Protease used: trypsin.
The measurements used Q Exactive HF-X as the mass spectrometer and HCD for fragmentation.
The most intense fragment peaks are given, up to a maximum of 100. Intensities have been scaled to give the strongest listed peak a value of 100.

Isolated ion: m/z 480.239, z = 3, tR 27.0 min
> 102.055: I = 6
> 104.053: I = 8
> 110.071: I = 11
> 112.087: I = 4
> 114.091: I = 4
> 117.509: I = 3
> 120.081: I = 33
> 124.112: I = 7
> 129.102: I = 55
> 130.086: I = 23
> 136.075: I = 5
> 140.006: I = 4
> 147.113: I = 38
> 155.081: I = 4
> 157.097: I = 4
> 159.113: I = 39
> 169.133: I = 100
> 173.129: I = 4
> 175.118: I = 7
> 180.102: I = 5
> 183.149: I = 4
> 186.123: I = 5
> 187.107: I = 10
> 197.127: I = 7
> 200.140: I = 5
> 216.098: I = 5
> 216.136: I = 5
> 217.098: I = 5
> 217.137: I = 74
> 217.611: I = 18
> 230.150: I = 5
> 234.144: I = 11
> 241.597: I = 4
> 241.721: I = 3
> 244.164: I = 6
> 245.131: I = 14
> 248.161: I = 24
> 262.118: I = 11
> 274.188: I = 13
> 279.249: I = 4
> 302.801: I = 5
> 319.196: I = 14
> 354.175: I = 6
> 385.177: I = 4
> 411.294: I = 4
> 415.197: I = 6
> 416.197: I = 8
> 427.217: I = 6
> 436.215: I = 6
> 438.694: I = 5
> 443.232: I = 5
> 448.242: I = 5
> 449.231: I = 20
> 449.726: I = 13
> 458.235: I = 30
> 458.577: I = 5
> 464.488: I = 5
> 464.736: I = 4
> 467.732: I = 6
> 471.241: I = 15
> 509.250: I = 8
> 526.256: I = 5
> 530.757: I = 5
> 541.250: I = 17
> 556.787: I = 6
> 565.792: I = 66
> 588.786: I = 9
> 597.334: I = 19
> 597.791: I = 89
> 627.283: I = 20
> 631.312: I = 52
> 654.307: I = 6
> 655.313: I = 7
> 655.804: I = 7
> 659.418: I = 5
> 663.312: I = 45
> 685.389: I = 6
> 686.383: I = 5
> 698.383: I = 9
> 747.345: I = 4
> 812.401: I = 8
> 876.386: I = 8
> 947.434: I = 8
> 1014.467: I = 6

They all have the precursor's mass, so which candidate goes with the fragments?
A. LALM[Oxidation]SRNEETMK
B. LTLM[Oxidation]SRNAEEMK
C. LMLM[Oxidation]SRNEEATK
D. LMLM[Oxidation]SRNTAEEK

Candidate C. Per candidate, the matched b and y ions number 3 for A, 2 for B, 9 for C and 6 for D.

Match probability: 0.99
Fragment annotation:
* 102.06 = immonium E
* 104.05 = immonium M
* 112.09 = immonium R-NH3
* 129.10 = y1-H2O
* 130.09 = y1-NH3
* 147.11 = y1
* 217.14 = a2
* 230.15 = y2-H2O
* 245.13 = b2
* 248.16 = y2
* 319.20 = y3
* 448.24 = y4
* 467.73 = y8^2
* 509.25 = y9-CH4SO^2
* 541.25 = y9^2
* 565.79 = y10-CH4SO^2
* 588.79 = y10-H2O^2
* 597.79 = y10^2
* 631.31 = y11-CH4SO^2
* 654.31 = y11-H2O^2
* 663.31 = y11^2